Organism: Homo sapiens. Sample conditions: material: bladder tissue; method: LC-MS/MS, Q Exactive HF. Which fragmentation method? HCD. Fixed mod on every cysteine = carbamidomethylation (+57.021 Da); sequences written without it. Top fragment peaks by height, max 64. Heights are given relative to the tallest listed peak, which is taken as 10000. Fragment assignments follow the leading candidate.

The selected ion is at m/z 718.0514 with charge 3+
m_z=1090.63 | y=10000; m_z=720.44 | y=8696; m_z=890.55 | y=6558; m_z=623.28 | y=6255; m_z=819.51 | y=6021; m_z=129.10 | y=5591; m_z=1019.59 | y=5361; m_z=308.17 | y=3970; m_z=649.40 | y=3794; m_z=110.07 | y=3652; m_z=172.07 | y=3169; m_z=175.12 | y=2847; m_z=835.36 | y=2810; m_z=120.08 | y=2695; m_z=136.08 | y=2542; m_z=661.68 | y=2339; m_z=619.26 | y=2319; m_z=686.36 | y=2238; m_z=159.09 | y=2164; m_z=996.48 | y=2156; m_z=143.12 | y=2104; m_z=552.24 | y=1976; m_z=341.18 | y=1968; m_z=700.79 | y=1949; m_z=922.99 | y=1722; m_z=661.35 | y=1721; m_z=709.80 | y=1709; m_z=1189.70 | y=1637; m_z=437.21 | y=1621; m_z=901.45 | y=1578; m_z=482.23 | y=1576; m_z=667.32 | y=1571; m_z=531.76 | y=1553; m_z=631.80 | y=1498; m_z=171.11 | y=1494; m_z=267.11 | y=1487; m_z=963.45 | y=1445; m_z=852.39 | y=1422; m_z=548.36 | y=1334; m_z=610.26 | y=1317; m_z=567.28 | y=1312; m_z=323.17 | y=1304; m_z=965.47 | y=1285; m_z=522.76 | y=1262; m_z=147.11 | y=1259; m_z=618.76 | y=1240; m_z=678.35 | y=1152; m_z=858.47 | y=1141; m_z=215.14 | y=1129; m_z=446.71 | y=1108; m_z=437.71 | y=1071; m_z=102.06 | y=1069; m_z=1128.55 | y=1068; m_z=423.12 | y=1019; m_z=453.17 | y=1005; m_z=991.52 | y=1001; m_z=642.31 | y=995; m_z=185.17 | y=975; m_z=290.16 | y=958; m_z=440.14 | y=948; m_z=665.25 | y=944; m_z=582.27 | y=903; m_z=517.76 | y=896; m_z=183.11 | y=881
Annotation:
175.12	y1 +R
548.36	y4 +FLI
649.40	y5 +T
720.44	y6 +A
819.51	y7 +V
890.55	y8 +A
1019.59	y9 +E
1090.63	y10 +A
1189.70	y11 +V
858.47	y16^2+
922.99	y17^2+ +E
991.52	y18^2+ +H
661.35	y18^3+
171.11	b2 +AV
308.17	b3 +H
437.21	b4 +E
552.24	b5 +D
623.28	b6 +A
835.36	b8 +PD
963.45	b9 +K
482.23	b9^2+
531.76	b10^2+ +V
567.28	b11^2+ +A
631.80	b12^2+ +E
667.32	b13^2+ +A
290.16	b3-H2O
522.76	b10-H2O^2+
143.12	a2
267.11	internal HE
341.18	internal PDK
453.17	internal HEDA
102.06	Imm-E
110.07	Imm-H
120.08	Imm-F
661.68	y18^3+ 13C
Shortlist:
- AVHEDAPDKVAEAVATFLIR: 0.99
Mods: none; Chemical formula: C96H154N26O30; Calculated mass: 2151.1324 Da; Bonds covered: 15 of 19; Organism: Homo sapiens; Order not shown by the fragments: A1-V2, P7-D8, F17-I19